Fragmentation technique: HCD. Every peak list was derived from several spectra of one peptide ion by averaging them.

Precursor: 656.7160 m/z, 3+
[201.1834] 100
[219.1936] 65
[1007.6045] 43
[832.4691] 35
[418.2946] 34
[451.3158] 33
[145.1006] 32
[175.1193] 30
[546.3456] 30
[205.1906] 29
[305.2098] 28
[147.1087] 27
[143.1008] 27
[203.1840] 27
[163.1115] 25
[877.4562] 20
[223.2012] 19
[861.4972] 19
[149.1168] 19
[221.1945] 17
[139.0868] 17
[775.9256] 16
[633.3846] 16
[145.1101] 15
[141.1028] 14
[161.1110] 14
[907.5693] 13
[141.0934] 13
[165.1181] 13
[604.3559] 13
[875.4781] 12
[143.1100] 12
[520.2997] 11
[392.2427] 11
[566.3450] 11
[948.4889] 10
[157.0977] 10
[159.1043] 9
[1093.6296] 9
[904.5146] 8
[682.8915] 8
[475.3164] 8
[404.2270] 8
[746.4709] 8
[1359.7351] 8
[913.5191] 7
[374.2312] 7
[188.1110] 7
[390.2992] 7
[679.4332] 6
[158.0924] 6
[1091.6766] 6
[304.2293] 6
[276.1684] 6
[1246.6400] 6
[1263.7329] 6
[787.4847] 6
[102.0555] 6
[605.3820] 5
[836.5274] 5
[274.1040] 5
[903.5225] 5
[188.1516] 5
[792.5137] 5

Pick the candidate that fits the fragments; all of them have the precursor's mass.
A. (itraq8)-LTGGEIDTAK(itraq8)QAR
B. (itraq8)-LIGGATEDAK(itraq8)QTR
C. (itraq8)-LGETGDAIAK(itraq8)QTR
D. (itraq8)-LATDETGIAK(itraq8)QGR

C, i.e. (itraq8)-LGETGDAIAK(itraq8)QTR. Counting the matched b and y ions gives 5 for A, 7 for B, 15 for C and 5 for D.

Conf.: very high
What each peak is: 175.1193 -> y1, 276.1684 -> y2, 404.2270 -> y3, 836.5274 -> y4, 907.5693 -> y5, 1091.6766 -> y7, 546.3456 -> y7^2, 1263.7329 -> y9, 682.8915 -> y10^2, 775.9256 -> y12^2, 418.2946 -> b1, 475.3164 -> b2, 604.3559 -> b3, 877.4562 -> b6, 948.4889 -> b7, 158.0924 -> y1-17, 390.2992 -> a1, 274.1040 -> internal TGD, 102.0555 -> immonium E, 305.2098 -> whole tag